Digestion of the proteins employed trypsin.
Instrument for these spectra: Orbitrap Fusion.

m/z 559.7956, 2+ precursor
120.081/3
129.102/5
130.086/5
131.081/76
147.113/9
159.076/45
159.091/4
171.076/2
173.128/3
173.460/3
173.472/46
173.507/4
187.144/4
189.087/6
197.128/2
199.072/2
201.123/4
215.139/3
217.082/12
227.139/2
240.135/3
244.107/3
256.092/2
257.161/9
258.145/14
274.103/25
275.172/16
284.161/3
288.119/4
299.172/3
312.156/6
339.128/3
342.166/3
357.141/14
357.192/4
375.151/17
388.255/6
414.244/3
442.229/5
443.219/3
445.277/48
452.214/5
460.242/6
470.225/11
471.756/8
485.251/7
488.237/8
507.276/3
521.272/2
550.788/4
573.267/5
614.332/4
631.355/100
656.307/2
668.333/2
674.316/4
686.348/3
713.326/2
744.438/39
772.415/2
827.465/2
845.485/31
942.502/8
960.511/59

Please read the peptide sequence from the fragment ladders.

A neutral mass of 1117.577 Da follows from the precursor at m/z 559.7956 with charge 2+.

y ions: C-terminus first, starting mass water plus a proton (19.018):
y1 147.113: +128.095 = K
y2 275.172: +128.059 = Q
y3 388.255: +113.083 = L/I
y4 445.277: +57.022 = G
y5 631.355: +186.078 = W
y6 744.438: +113.083 = L/I
y7 845.485: +101.047 = T
y8 960.511: +115.026 = D
Going from the last y ion to the whole peptide (MH+): 158.07 = perhaps A + S, or G + T (order unknown)

Reading the b ions from the N-terminus, with a proton (1.007) as the start:
b2 159.076: +158.069 = perhaps A + S, or G + T (order unknown)
b3 274.103: +115.027 = D
b4 375.151: +101.048 = T
b5 488.237: +113.086 = L/I
b6 674.316: +186.079 = W

Putting the steps together: [gap 158.069]DTLWGLQK. This is not a full sequence. Each L may be isoleucine.

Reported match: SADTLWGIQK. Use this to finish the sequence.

158.069: SA, 158.069 by calculation
Its calculated mass is 1117.577 Da, and the precursor gives 1117.577.

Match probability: 99%
What each peak is: 147.113: y(1), 275.172: y(2), 388.255: y(3), 445.277: y(4), 631.355: y(5), 744.438: y(6), 845.485: y(7), 960.511: y(8), 159.076: b(2), 274.103: b(3), 375.151: b(4), 488.237: b(5), 674.316: b(6), 129.102: y(1)-H2O, 130.086: y(1)-NH3, 257.161: y(2)-H2O, 258.145: y(2)-NH3, 614.332: y(5)-NH3, 414.244: y(7)-H2O++, 942.502: y(8)-H2O, 471.756: y(8)-H2O++, 507.276: y(9)-H2O++, 256.092: b(3)-H2O, 357.141: b(4)-H2O, 470.225: b(5)-H2O, 656.307: b(6)-H2O, 713.326: b(7)-H2O, 131.081: a(2), 460.242: a(5), 550.788: precursor-H2O++, 187.144: int TL-CO, 189.087: int DT-CO, 197.128: int TL-H2O, 199.072: int DT-H2O, 215.139: int TL, 217.082: int DT, 244.107: int WG, 288.119: int ADT, 299.172: int GIQ, 357.192: int LWG, 485.251: int WGIQ, 159.091: imm W